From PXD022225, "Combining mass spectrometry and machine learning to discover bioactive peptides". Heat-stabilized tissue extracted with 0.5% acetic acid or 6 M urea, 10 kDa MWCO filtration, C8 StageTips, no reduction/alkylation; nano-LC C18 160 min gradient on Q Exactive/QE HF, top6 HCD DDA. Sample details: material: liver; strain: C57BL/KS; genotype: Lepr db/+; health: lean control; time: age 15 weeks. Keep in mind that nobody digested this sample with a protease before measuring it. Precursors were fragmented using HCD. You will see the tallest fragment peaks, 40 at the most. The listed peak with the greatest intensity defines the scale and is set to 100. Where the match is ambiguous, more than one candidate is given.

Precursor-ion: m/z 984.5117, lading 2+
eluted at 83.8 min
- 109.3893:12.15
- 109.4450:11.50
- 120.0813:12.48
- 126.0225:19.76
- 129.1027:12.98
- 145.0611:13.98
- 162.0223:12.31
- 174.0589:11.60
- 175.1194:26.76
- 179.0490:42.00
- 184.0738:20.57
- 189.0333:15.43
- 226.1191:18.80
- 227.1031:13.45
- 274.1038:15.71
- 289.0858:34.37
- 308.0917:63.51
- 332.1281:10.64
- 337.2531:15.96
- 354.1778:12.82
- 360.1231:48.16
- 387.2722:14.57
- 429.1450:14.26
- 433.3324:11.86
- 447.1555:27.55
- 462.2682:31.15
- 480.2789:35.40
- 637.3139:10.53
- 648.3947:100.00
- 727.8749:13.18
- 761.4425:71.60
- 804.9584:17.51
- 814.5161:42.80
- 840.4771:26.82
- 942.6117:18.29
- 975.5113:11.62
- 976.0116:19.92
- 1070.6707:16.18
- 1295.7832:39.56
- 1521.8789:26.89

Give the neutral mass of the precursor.
1967.009 Da, i.e. (m/z − 1.00728) × 2.

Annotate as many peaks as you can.
b1+ = 174.0589 | y1+ = 175.1194 | internal PQ = 226.1191 | internal PE = 227.1031 | internal DAS = 274.1038 | b2+ = 289.0858 | a3+ = 332.1281 | internal PQQ = 354.1778 | b3+ = 360.1231 | y3+ = 387.2722 | b4-H2O+ = 429.1450 | b4+ = 447.1555 | y12++ = 648.3947 | y14++ = 761.4425 | y15++ = 804.9584 | y8+ = 814.5161 | y16++ = 840.4771 | y9+ = 942.6117 | precursor-H2O++ = 975.5113 | precursor-NH3++ = 976.0116 | y10+ = 1070.6707 | y12+ = 1295.7832 | y14+ = 1521.8789

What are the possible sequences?
[+42.0106]-MDASPEPQQKGGTLVLVR - 99%

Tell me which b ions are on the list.
b1, b2, b3 and b4.

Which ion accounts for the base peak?
The signal at m/z 648.3947 corresponds to y12++, namely the last 12 residues (PQQKGGTLVLVR), charge 2+.

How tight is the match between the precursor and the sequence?
Calculated m/z: 984.5146; error: -2.9 ppm.